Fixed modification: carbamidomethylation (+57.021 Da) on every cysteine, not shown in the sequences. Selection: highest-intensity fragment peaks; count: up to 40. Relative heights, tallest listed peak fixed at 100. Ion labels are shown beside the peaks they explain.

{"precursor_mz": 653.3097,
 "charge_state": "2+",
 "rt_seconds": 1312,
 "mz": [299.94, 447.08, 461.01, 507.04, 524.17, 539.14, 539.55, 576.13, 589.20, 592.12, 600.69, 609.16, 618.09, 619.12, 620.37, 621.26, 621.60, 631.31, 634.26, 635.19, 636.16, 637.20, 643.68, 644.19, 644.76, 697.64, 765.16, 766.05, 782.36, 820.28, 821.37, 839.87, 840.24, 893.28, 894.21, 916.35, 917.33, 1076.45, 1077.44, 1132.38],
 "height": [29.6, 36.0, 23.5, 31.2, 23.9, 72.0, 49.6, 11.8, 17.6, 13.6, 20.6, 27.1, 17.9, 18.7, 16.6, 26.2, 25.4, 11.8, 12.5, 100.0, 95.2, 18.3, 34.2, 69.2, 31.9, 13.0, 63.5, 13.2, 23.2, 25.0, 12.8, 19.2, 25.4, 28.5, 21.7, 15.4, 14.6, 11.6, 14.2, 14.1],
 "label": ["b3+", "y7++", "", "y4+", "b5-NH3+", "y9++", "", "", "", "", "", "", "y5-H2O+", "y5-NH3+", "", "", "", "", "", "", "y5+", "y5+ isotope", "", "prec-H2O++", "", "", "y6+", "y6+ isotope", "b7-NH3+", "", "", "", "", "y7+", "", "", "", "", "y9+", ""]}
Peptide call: IDALKEEGCDR, confident
Modified residues: only the fixed ones | Theoretical neutral mass: 1304.6031 Da | Cleavages seen: 6 of 10 | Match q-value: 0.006

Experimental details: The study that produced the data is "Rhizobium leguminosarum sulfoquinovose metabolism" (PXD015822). The sample originates from Rhizobium cf. leguminosarum. Recorded for this sample: material: whole cell lysate; treatment: sulfoquinovose. The protease here was trypsin. The measurements used LTQ Orbitrap Elite as the mass spectrometer and CID for fragmentation. Fragment m/z values are accurate only to about 0.5.